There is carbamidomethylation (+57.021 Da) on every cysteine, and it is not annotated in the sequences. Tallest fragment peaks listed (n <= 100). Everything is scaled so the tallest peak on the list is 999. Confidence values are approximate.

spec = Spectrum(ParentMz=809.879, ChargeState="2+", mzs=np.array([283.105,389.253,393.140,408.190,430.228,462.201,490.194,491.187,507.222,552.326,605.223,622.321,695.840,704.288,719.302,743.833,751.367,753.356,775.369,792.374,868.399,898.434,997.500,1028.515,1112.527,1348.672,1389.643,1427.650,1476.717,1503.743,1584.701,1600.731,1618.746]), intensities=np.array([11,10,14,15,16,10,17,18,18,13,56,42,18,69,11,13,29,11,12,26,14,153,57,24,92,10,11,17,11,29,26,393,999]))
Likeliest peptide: QTNYDVFEK(hib)TCK
Match confidence: 90%
Other contenders: none
Mods: hydroxyisobutyrylation on K9
Formula: C70H107N17O25S
Calculated monoisotopic mass: 1617.7345 Da
Explained intensity: 70%
Backbone bonds with an ion: 7 of 11
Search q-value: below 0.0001
Ion assignments:
  408.190 y3
  622.321 y4
  751.367 y5
  898.434 y6
  997.500 y7
  1112.527 y8
  1389.643 y10
  507.222 b4
  868.399 b7
  490.194 b4-NH3
  605.223 b5-NH3
  704.288 b6-NH3
  1618.746 prec
  393.140 int NYD

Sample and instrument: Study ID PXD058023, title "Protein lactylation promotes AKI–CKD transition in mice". Source species: Mus musculus. The enzyme used for digestion was trypsin. For these measurements the instrument was timsTOF Pro. Fragments with a clear isotope pattern were recalculated as singly charged ions.